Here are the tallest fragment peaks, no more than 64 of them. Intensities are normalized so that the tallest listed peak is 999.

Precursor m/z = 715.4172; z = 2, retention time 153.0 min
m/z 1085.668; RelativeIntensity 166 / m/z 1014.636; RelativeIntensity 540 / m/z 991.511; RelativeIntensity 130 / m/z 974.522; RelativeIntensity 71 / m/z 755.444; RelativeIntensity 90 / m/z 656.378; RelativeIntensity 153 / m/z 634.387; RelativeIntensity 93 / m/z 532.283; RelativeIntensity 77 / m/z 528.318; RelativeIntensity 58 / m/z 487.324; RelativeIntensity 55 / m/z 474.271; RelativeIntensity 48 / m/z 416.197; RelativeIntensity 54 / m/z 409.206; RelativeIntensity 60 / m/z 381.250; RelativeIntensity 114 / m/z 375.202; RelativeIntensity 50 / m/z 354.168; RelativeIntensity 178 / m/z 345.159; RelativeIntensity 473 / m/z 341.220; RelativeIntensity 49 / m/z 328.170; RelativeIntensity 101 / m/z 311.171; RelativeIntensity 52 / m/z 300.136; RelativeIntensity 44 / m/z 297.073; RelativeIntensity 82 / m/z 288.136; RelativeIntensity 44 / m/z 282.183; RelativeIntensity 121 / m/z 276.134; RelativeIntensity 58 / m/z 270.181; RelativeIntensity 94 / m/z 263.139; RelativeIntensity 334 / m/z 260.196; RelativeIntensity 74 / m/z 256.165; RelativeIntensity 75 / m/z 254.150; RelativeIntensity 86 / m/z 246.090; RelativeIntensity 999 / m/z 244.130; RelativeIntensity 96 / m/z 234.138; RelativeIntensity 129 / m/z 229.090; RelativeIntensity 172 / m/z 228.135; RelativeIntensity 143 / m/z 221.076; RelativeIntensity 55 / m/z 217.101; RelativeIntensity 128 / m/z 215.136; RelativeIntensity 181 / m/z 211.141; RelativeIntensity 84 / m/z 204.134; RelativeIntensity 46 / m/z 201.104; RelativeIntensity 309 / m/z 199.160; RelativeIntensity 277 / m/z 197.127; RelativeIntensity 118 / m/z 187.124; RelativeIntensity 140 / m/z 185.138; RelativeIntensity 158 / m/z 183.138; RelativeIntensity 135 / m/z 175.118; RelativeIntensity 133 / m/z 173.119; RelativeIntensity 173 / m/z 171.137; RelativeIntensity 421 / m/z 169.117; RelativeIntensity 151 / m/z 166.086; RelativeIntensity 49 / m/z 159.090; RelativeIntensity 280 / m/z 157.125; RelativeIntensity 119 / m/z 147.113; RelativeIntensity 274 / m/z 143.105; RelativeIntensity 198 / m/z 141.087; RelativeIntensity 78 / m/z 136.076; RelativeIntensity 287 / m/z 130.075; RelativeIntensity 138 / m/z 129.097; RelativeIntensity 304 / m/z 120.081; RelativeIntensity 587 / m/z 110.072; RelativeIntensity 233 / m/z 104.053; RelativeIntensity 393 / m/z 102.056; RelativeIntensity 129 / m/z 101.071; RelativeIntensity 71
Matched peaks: 101.07 [imm(Q)] | 104.05 [imm(M)] | 120.08 [imm(F)] | 147.11 [y1] | 246.09 [b2] | 260.20 [y2] | 282.18 [int APL] | 341.22 [int QVL] | 345.16 [b3] | 375.20 [int VFQ] | 381.25 [int VAPL] | 416.20 [b4] | 474.27 [int VFQV] | 487.32 [y4] | 528.32 [int PLAVF] | 634.39 [y5] | 656.38 [int PLAVFQ] | 1014.64 [y9] | 1085.67 [y10]
Interpretation: MNVAPLAVFQVLK
Assignment confidence: 99%
Chemical formula: C67H112N16O16S
Error: +2.5 ppm
Intensity explained: 40%
Backbone bonds with an ion: 7 of 12
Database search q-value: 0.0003
Protein match: Mitotic spindle organizing protein 2B (MZT2B, A0A8V0ZPM5)
Precursor neutral mass: 1428.820 Da

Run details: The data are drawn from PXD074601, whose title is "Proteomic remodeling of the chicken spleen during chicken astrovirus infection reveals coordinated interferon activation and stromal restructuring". The sample is from Gallus gallus. The study asks how chicken astrovirus infection, linked to white chick syndrome, changes the spleen proteome. Twenty-one-day-old specific-pathogen-free White Leghorn chickens were orally infected with the virus or given PBS, and spleens taken 4 days later were compared by label-free quantitative proteomics and integrated with earlier RNA-seq data. Recorded for this sample: strain: specific-pathogen-free White Leghorn; material: spleen; time: 4 days post-infection. Proteolytic enzyme: trypsin. Measurements were performed with Q Exactive as the instrument.